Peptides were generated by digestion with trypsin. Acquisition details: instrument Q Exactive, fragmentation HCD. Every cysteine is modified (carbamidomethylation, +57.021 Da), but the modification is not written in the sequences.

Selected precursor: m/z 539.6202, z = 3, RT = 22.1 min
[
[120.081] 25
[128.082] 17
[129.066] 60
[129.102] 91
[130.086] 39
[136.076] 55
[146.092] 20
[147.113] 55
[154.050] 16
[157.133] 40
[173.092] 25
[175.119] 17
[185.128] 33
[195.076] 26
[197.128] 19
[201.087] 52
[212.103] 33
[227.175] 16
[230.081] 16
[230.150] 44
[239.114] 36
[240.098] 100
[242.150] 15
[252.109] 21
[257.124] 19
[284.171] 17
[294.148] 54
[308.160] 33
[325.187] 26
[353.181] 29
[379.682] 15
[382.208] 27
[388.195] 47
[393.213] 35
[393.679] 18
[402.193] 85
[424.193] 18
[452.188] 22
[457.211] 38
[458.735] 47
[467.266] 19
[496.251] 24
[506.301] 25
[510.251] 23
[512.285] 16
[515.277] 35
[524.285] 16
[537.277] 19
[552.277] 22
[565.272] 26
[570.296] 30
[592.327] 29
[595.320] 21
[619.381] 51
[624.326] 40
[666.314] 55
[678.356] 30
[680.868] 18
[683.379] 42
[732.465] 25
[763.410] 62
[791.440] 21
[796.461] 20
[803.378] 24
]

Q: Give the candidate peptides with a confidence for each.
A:
1. QQIAENHIILYM[Oxidation]K 0.99

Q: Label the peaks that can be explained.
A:
| m/z | ion |
|---|---|
| 240.098 | b(2)-NH3+ |
| 129.102 | y(1)-H2O+ |
| 402.193 | b(7)-H2O++ |
| 136.076 | imm Y |
| 147.113 | y(1)+ |
| 666.314 | b(6)-H2O+ |
| 294.148 | y(2)+ |
| 201.087 | int. AE |
| 619.381 | y(5)-CH4SO+ |
| 458.735 | b(8)-H2O++ |
| 230.150 | y(2)-CH4SO+ |
| 683.379 | y(5)+ |
| 157.133 | int. IA-CO |
| 624.326 | y(10)++ |
| 130.086 | y(1)-NH3+ |
| 457.211 | y(3)+ |
| 239.114 | b(2)-H2O+ |
| 393.213 | y(3)-CH4SO+ |
| 515.277 | b(9)-H2O++ |
| 185.128 | int. IA |
| 592.327 | y(10)-CH4SO++ |
| 353.181 | b(3)-NH3+ |
| 173.092 | int. AE-CO |
| 506.301 | y(4)-CH4SO+ |
| 732.465 | y(6)-CH4SO+ |
| 803.378 | b(7)-H2O+ |
| 552.277 | b(5)-H2O+ |
| 452.188 | int. AENH |
| 252.109 | int. NH |
| 796.461 | y(6)+ |
| 467.266 | y(7)++ |
| 257.124 | b(2)+ |
| 537.277 | int. ILYM[Oxidation] |
| 424.193 | int. LYM[Oxidation] |
| 680.868 | y(11)++ |
| 227.175 | int. II |
| 524.285 | b(9)++ |
| 242.150 | int. QI |